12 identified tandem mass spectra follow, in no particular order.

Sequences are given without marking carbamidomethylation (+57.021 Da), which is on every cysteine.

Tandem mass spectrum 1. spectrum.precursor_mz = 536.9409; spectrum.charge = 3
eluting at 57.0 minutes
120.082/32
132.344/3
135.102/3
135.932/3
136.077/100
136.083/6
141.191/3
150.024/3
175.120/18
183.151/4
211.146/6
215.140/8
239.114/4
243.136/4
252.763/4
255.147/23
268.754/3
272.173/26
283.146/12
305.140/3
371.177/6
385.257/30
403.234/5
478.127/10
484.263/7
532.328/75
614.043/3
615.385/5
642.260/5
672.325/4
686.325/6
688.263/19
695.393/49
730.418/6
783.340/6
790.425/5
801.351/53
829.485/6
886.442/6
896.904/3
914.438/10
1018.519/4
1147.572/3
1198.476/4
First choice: LPLCSDDIYFLPR (0.98)
PTMs: only the fixed ones
Matched intensity: 81%
From protein: Uncharacterized protein LOC113496134 (LOC113496134, A0A7E5VRY9)
Location: 674-686
Protein's organism: Trichoplusia ni
Residues the ladder does not order: L1-P2, L3-C4, S5-D6
Peak annotations:
136.077 → Imm-Y
532.328 → y4+
801.351 → b7+
695.393 → y5+
120.082 → Imm-F
385.257 → y3+
272.173 → y2+
255.147 → y2-NH3+
688.263 → internal PLCSDD
175.120 → y1+
478.127 → internal CSDD
914.438 → b8+
484.263 → b4+
686.325 → b6+
886.442 → a8+
783.340 → b7-H2O+
211.146 → b2+
371.177 → internal PLC
183.151 → a2+

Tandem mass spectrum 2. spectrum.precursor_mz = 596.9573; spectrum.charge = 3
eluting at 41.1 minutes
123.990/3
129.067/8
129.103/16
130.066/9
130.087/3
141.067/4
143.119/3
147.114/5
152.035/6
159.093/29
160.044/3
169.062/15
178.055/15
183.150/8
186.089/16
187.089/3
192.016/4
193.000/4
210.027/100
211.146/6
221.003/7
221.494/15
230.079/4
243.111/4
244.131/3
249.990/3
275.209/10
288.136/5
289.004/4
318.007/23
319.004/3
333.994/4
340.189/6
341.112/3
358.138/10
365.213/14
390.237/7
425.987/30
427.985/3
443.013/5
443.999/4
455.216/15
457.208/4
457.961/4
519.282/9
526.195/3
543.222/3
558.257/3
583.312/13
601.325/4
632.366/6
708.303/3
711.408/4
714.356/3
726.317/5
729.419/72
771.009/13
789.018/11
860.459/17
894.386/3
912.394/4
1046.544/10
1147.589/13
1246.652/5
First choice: GQDNQVTWMPLEDKK (0.99)
PTMs: none
Matched intensity: 48%
From protein: Nucleoporin Nup43 (LOC113496447, A0A7E5VT44)
Location: 290-304
Protein's organism: Trichoplusia ni
Residues the ladder does not order: G1-Q2, D3-Q5
Peak annotations:
729.419 → y6+
159.093 → Imm-W
860.459 → y7+
186.089 → b2+
129.103 → y1-H2O+
169.062 → b2-NH3+
455.216 → internal PLED
365.213 → y6++
583.312 → internal PLEDK
1147.589 → y9+
275.209 → y2+
1046.544 → y8+
358.138 → internal QDN
519.282 → y4+
390.237 → y3+
340.189 → internal PLE
632.366 → y5+
147.114 → y1+
1246.652 → y10+
726.317 → b7-NH3+
711.408 → y6-H2O+
457.208 → internal DNQV
912.394 → b8-NH3+
130.087 → y1-NH3+
543.222 → b5+
526.195 → b5-NH3+

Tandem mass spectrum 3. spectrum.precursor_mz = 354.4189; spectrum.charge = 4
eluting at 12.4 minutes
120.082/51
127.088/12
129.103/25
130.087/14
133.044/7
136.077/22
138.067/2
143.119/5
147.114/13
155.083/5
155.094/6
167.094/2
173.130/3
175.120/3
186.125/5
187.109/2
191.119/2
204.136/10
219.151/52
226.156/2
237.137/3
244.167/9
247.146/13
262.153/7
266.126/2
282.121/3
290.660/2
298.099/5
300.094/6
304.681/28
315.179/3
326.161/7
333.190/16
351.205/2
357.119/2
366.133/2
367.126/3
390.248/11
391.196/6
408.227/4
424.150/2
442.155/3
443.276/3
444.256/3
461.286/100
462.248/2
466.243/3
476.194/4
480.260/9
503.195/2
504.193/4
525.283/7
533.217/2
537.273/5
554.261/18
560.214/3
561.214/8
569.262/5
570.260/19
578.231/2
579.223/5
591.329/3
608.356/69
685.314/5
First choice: TVHQTYCSGHPK (0.90)
PTMs: only the fixed ones
Matched intensity: 17%
From protein: Uncharacterized protein LOC113501504 isoform X1 (LOC113501504, A0A7E5WE84)
Location: 169-180
Protein's organism: Trichoplusia ni
Residues the ladder does not order: T1-Q4, T5-Y6, S8-G9
Peak annotations:
129.103 → y1-H2O+
136.077 → Imm-Y
130.087 → y1-NH3+
147.114 → y1+
244.167 → y2+
133.044 → Imm-C(cam)
525.283 → y5+
685.314 → y6+
173.130 → a2+
466.243 → b4+
226.156 → y2-H2O+
191.119 → y3++

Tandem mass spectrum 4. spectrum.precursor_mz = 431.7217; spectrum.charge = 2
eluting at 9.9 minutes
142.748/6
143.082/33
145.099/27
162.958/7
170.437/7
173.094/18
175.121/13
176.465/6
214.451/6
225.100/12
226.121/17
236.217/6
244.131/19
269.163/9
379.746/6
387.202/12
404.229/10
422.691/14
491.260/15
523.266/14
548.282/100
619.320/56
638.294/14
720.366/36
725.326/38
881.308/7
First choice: AATAGSASAR (0.99)
PTMs: none
Matched intensity: 70%
From protein: Brain tumor protein-like (LOC113508404, A0A7E5X1Z5)
Location: 236-245
Protein's organism: Trichoplusia ni
Residues the ladder does not order: A7-A9
Peak annotations:
548.282 → y6+
619.320 → y7+
720.366 → y8+
143.082 → b2+
145.099 → internal AT-CO
244.131 → b3+
173.094 → internal AT
226.121 → b3-H2O+
491.260 → y5+
175.121 → y1+
387.202 → y4-NH3+
404.229 → y4+

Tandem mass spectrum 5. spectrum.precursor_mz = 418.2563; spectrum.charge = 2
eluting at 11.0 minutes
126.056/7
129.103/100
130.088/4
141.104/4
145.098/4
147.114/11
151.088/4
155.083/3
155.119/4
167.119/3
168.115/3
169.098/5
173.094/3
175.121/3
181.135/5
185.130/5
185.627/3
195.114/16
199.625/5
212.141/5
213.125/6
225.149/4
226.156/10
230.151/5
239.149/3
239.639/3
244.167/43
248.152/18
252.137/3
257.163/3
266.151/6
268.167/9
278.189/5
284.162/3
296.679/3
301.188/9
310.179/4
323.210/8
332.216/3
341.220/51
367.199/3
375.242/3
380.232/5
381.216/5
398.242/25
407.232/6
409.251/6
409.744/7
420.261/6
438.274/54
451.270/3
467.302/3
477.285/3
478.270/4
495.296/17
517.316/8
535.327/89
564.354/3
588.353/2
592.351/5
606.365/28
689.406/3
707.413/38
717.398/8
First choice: KTAPPPPK (0.99)
PTMs: none
Matched intensity: 88%
From protein: 60S ribosomal protein L4 (LOC113508986, A0A7E5X5U8)
Location: 400-407
Protein's organism: Trichoplusia ni
Residues the ladder does not order: none
Peak annotations:
129.103 → y1-H2O+
535.327 → y5+
438.274 → y4+
341.220 → y3+
244.167 → y2+
707.413 → y7+
606.365 → y6+
398.242 → b4+
248.152 → b5++
495.296 → b5+
195.114 → internal PP
147.114 → y1+
226.156 → y2-H2O+
301.188 → b3+
268.167 → y5++
323.210 → y3-H2O+
409.744 → precursor-NH3++
213.125 → b2-NH3+
420.261 → y4-H2O+
409.251 → precursor-H2O++
266.151 → internal APP
230.151 → b2+
592.351 → b6+
169.098 → internal AP
199.625 → b4++
380.232 → b4-H2O+
212.141 → b2-H2O+
381.216 → b4-NH3+
145.098 → internal TA-CO
478.270 → b5-NH3+
130.088 → y1-NH3+
141.104 → internal AP-CO
239.149 → b5-H2O++
477.285 → b5-H2O+
167.119 → internal PP-CO
367.199 → internal TAPP
689.406 → b7+
173.094 → internal TA
284.162 → b3-NH3+
296.679 → b6++
467.302 → a5+
239.639 → b5-NH3++
564.354 → a6+
155.083 → internal TA-H2O

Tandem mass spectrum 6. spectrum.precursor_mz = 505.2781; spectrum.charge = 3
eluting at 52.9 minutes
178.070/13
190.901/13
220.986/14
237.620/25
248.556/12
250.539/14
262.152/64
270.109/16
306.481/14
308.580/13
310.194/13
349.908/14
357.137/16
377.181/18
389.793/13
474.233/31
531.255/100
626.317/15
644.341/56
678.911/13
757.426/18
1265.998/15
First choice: LTNSLDLLIGPDSR (0.90)
PTMs: none
Matched intensity: 66%
From protein: Rho GTPase-activating protein 190 isoform X1 (LOC113498072, A0A7E5VZJ4)
Location: 1013-1026
Protein's organism: Trichoplusia ni
Residues the ladder does not order: L1-L7, S13-R14
Peak annotations:
531.255 → y5+
262.152 → y2+
644.341 → y6+
474.233 → y4+
237.620 → y4++
377.181 → y3+
757.426 → y7+
270.109 → internal GPD
626.317 → b6-H2O+

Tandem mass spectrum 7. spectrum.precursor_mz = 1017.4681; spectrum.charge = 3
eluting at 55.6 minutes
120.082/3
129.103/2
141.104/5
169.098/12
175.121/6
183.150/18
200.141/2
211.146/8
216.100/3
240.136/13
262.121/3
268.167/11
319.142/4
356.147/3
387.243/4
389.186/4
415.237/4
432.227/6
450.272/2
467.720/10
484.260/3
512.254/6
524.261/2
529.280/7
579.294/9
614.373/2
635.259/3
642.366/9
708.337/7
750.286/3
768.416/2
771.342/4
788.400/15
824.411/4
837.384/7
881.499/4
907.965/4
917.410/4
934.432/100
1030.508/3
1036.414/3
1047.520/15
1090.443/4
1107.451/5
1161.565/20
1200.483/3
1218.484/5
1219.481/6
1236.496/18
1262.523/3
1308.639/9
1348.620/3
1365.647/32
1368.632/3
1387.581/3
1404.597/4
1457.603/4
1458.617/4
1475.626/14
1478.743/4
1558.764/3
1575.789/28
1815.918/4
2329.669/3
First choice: EKDMMDATNAEPAAPIGFNLPEEFQER (0.98)
PTMs: none
Matched intensity: 88%
From protein: Sequestosome-1-like isoform X1 (LOC113496361, A0A7E5VT66)
Location: 428-454
Protein's organism: Trichoplusia ni
Residues the ladder does not order: E1-M5, A7-N9, P12-A13, Q25-E26
Peak annotations:
934.432 → y7+
1365.647 → y11+
1575.789 → y13+
1161.565 → y9+
1236.496 → b11+
183.150 → internal PI-CO
1047.520 → y8+
788.400 → y13++
1475.626 → b14+
240.136 → b2-H2O+
169.098 → internal PA
268.167 → internal PIG
467.720 → y7++
1308.639 → y10+
579.294 → y4+
642.366 → internal PIGFNL
211.146 → internal PI
529.280 → internal PIGFN
708.337 → y5+
837.384 → y6+
432.227 → y3+
1219.481 → b11-NH3+
175.121 → y1+
1107.451 → b10+
141.104 → internal PA-CO
1218.484 → b11-H2O+
1458.617 → b14-NH3+
415.237 → internal PIGF
907.965 → y16++
1404.597 → b13+
917.410 → y7-NH3+
319.142 → internal GFN
1457.603 → b14-H2O+
1478.743 → y12+
1036.414 → b9+
216.100 → internal TN
1558.764 → y13-NH3+
262.121 → internal FN
356.147 → b3-NH3+
120.082 → Imm-F
1348.620 → y11-NH3+
635.259 → b5+
1387.581 → b13-NH3+
750.286 → b6+
450.272 → internal PAAPI
524.261 → y8++

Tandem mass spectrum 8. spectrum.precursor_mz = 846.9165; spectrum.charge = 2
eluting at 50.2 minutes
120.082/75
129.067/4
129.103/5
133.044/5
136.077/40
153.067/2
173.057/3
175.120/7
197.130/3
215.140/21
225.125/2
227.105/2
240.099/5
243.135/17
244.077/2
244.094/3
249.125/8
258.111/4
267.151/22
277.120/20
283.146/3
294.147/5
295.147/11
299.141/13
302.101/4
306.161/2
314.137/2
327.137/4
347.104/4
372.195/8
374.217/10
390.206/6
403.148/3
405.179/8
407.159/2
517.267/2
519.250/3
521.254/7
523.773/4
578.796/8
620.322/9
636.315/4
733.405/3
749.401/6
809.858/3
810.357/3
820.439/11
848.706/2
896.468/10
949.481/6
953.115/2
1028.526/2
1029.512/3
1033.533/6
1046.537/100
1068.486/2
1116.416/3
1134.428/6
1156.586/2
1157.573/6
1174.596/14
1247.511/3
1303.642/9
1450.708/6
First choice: EIFEQPESIVNTMR (0.99)
PTMs: none
Matched intensity: 66%
From protein: glutamine--fructose-6-phosphate transaminase (isomerizing) (LOC113492741, A0A7E5VD55)
Location: 321-334
Protein's organism: Trichoplusia ni
Residues the ladder does not order: E1-I2, N11-T12
Peak annotations:
1046.537 → y9+
120.082 → Imm-F
215.140 → a2+
277.120 → internal FE
243.135 → b2+
1174.596 → y10+
820.439 → y7+
1303.642 → y11+
620.322 → y5+
249.125 → internal FE-CO
405.179 → internal FEQ
578.796 → y10-H2O++
372.195 → b3-H2O+
175.120 → y1+
521.254 → y4+
1157.573 → y10-NH3+
1450.708 → y12+
390.206 → b3+
949.481 → y8+
240.099 → internal EQ-H2O
258.111 → internal EQ
523.773 → y9++
519.250 → b4+
1029.512 → y9-NH3+
733.405 → y6+
225.125 → b2-H2O+
1028.526 → y9-H2O+
1156.586 → y10-H2O+
306.161 → y2+
227.105 → internal PE
314.137 → internal PES

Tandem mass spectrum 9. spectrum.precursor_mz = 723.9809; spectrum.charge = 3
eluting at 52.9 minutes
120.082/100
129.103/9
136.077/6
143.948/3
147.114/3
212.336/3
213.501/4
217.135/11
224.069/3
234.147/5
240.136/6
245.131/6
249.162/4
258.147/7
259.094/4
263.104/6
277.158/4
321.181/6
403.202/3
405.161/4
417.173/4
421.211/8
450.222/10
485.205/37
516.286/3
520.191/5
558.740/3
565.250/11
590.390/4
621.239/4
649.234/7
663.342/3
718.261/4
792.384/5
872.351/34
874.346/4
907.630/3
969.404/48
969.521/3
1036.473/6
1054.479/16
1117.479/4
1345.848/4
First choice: EKYIEEFDFPFCDESSK (0.99)
PTMs: only the fixed ones
Matched intensity: 89%
From protein: Cyclin-dependent kinase 9 (LOC113505617, A0A7E5WUI6)
Location: 28-44
Protein's organism: Trichoplusia ni
Residues the ladder does not order: E1-K2, I4-E5, F7-D8, F11-C12
Peak annotations:
120.082 → Imm-F
969.404 → y8+
485.205 → y8++
872.351 → y7+
1054.479 → b8+
217.135 → internal FP-CO
565.250 → y5+
450.222 → y4+
129.103 → y1-H2O+
421.211 → b3+
258.147 → b2+
649.234 → internal PFCDE
245.131 → internal FP
263.104 → internal FD
136.077 → Imm-Y
321.181 → y3+
240.136 → b2-H2O+
1036.473 → b8-H2O+
792.384 → b6+
234.147 → y2+
520.191 → internal PFCD
259.094 → internal EE
277.158 → internal YI
405.161 → internal PFC
249.162 → internal YI-CO
558.740 → y9++
516.286 → b4-H2O+
147.114 → y1+
663.342 → b5+
403.202 → b3-H2O+

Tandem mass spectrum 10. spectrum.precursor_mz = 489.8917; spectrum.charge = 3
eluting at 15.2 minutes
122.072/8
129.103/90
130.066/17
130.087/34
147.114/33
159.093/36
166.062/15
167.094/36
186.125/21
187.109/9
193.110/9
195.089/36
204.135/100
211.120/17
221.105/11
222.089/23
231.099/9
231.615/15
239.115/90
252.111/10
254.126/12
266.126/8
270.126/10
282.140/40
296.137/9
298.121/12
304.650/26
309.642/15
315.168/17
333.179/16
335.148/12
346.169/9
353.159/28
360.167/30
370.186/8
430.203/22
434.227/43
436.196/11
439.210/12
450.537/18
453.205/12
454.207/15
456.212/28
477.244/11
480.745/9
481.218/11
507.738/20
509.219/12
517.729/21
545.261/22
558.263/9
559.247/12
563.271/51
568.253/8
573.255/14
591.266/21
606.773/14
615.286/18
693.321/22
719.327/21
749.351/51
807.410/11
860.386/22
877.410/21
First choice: THNTHQWETEGK (0.99)
PTMs: none
Matched intensity: 80%
From protein: Ankyrin repeat domain-containing protein 17 isoform X1 (LOC113496677, A0A7E5VUF2)
Location: 1863-1874
Protein's organism: Trichoplusia ni
Residues the ladder does not order: none
Peak annotations:
204.135 → y2+
239.115 → b2+
129.103 → y1-H2O+
749.351 → y6+
563.271 → y5+
434.227 → y4+
282.140 → y5++
159.093 → Imm-W
167.094 → y3++
130.087 → y1-NH3+
147.114 → y1+
360.167 → b6++
456.212 → y11+++
353.159 → b3+
860.386 → y7-NH3+
545.261 → y5-H2O+
430.203 → y7-H2O++
877.410 → y7+
591.266 → b5+
517.729 → b8++
186.125 → y2-H2O+
719.327 → b6+
507.738 → y8++
615.286 → y10++
315.168 → y3-H2O+
211.120 → a2+
333.179 → y3+
454.207 → b4+
573.255 → b5-H2O+
606.773 → y10-NH3++
439.210 → y7++
509.219 → b8-NH3++
453.205 → b7++
559.247 → b9-H2O++
335.148 → b3-H2O+
221.105 → b2-H2O+
436.196 → b4-H2O+
481.218 → internal NTHQ
252.111 → internal HN
187.109 → y2-NH3+
558.263 → y9++
231.099 → internal ET
296.137 → b5++
266.126 → internal HQ
568.253 → b9++

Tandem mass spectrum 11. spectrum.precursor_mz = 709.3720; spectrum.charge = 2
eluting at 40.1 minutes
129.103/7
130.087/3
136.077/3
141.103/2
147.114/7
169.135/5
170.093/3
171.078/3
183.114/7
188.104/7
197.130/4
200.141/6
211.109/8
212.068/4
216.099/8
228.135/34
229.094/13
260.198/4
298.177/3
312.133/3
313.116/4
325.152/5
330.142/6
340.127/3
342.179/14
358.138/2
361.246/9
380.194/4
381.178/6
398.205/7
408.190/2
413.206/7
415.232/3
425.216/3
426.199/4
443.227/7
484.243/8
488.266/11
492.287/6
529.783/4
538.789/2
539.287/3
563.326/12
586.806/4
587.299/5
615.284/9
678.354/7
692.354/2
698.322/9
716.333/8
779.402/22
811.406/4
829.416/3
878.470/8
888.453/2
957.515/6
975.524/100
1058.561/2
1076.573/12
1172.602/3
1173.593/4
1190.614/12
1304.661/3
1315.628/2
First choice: INNTPVTDAMTLK (0.99)
PTMs: none
Matched intensity: 83%
From protein: Tight junction protein ZO-1-like isoform X1 (LOC113499368, A0A7E5W4N3)
Location: 324-336
Protein's organism: Trichoplusia ni
Residues the ladder does not order: none
Peak annotations:
975.524 → y9+
228.135 → b2+
779.402 → y7+
342.179 → b3+
229.094 → internal NN
1190.614 → y11+
563.326 → y5+
1076.573 → y10+
488.266 → y9++
361.246 → y3+
615.284 → internal PVTDAM
216.099 → internal NT
878.470 → y8+
484.243 → internal PVTDA
211.109 → b2-NH3+
129.103 → y1-H2O+
678.354 → y6+
443.227 → b4+
188.104 → internal NT-CO
147.114 → y1+
413.206 → internal PVTD
330.142 → internal NNT
492.287 → y4+
957.515 → y9-H2O+
200.141 → a2+
325.152 → b3-NH3+
587.299 → y11-NH3++
169.135 → internal PV-CO
586.806 → y11-H2O++
529.783 → y10-H2O++
426.199 → b4-NH3+
197.130 → internal PV
1173.593 → y11-NH3+
260.198 → y2+
425.216 → b4-H2O+
312.133 → internal NNT-H2O
1304.661 → y12+
1172.602 → y11-H2O+
298.177 → internal TPV
130.087 → y1-NH3+
415.232 → a4+
1058.561 → y10-H2O+
538.789 → y10++

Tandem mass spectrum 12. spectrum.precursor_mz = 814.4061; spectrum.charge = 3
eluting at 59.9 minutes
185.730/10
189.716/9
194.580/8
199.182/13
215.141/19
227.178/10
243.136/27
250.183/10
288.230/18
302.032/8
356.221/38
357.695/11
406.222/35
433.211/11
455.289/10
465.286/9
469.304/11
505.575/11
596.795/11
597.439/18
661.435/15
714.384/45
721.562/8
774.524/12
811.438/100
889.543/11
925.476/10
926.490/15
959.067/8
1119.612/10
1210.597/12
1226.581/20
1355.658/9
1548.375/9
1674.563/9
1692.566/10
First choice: LELLVSAFDVQGDENPPAIEER (0.90)
PTMs: none
Matched intensity: 60%
From protein: Protein purity of essence (LOC113494523, A0A7E5VK81)
Location: 3088-3109
Protein's organism: Trichoplusia ni
Residues the ladder does not order: L1-E2, V5-Q11, G12-E14, P17-I19, E20-R22
Peak annotations:
811.438 → y7+
714.384 → y6+
356.221 → b3+
406.222 → y7++
243.136 → b2+
1226.581 → y11+
215.141 → a2+
199.182 → internal LL-CO
433.211 → y3+
469.304 → b4+
357.695 → y6++
227.178 → internal LL
455.289 → internal ELLV
925.476 → y8+

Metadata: Sample: Trichoplusia ni. enzyme=trypsin. Acquisition details: instrument Orbitrap Exploris 480, fragmentation HCD.